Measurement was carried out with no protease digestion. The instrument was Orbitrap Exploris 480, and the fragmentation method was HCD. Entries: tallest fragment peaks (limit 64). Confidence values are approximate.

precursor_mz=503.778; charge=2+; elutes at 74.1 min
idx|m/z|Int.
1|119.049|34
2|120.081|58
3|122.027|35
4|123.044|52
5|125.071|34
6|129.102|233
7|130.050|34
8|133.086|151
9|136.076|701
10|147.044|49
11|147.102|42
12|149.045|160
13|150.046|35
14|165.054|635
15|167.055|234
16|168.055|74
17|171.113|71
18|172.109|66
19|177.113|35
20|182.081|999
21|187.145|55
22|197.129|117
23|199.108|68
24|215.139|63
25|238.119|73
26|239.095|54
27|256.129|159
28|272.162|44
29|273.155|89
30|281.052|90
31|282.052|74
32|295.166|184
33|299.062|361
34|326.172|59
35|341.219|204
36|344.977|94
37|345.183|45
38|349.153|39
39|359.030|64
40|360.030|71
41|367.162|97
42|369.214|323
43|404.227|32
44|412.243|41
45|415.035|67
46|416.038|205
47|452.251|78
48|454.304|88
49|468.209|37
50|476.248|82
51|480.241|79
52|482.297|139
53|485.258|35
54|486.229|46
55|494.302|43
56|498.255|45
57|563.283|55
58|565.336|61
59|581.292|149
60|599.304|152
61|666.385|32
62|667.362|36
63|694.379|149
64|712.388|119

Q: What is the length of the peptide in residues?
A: 9 residues long.

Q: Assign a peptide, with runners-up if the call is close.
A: LTEPTGLLY
P(correct): 95%

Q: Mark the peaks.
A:
  136.076 imm(Y)
  182.081 y1+
  187.145 a2+
  197.129 b2-H2O+
  215.139 b2+
  238.119 PTG-H2O internal
  256.129 PTG internal
  272.162 TGL internal
  295.166 y2+
  326.172 b3-H2O+
  369.214 PTGL internal
  482.297 PTGLL internal
  581.292 b6-H2O+
  599.304 b6+
  694.379 b7-H2O+
  712.388 b7+

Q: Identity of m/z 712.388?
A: At m/z 712.388: b7+, corresponding to the first 7 residues (LTEPTGL), charge 1+.

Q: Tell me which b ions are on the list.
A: b2, b6 and b7.

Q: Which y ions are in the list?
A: y1 and y2.